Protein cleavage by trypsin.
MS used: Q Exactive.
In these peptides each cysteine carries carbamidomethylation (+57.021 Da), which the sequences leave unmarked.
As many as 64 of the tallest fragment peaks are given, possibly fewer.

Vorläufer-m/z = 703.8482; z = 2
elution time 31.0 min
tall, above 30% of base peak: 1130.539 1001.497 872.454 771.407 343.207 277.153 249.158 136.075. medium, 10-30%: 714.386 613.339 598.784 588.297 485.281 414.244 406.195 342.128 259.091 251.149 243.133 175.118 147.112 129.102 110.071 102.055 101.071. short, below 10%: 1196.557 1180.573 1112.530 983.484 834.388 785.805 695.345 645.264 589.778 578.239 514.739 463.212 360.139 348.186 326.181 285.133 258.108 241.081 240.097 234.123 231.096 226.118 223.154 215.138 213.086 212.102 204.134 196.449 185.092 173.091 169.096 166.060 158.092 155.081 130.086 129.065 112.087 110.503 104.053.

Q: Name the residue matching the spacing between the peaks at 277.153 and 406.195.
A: Measured gap 129.042 versus residue mass 129.043: a match to glutamate (E).

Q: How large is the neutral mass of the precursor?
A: The expression (m/z − 1.00728) × 2 evaluates to 1405.682 Da.

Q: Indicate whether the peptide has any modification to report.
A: Nope.

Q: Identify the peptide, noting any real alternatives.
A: YLEETGTQAAPAR (confident)

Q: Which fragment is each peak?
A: y1 at 175.118 | y3 at 343.207 | y4 at 414.244 | y5 at 485.281 | y6 at 613.339 | y7 at 714.386 | y8 at 771.407 | y9 at 872.454 | y10 at 1001.497 | y11 at 1130.539 | b2 at 277.153 | b3 at 406.195 | y1-NH3 at 158.092 | y3-NH3 at 326.181 | y10-H2O at 983.484 | y11-H2O at 1112.530 | a2 at 249.158 | AP internal at 169.096 | ET-H2O internal at 213.086 | LE-CO internal at 215.138 | ET internal at 231.096 | EE-H2O internal at 241.081 | LE internal at 243.133 | EE internal at 259.091 | EET-H2O internal at 342.128 | EET internal at 360.139 | Imm-Q at 101.071 | Imm-E at 102.055 | Imm-R-NH3 at 112.087 | Imm-Y at 136.075

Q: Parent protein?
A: L3MBTL histone methyl-lysine binding protein 1b (l3mbtl1b, A0A671UJU2), residues 475 to 487.

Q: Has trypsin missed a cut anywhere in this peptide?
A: No, none.

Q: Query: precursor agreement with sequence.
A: Expected m/z 703.8492; deviation -1.4 ppm.

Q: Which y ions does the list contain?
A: y1, y3, y4, y5, y6, y7, y8, y9, y10 and y11.